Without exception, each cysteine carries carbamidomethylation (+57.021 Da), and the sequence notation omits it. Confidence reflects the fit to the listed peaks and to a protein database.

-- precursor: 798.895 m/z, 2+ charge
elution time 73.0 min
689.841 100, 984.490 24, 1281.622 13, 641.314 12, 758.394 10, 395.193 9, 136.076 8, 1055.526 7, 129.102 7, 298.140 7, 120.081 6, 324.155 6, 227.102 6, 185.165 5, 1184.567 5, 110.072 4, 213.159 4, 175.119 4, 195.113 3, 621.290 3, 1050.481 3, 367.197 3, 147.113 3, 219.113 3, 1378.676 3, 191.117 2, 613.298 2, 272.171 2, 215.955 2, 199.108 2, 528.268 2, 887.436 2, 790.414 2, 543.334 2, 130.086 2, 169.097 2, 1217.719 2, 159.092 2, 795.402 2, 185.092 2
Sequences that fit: not identified

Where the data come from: The sample comes from Mus musculus. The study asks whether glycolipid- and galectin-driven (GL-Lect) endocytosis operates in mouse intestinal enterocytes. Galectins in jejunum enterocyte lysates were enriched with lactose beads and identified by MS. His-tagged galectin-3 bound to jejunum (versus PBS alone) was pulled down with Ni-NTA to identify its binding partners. Recorded for this sample: strain: C57BL/6; material: jejunum enterocytes. The proteins were cleaved with trypsin. Tandem mass spectra were obtained by HCD.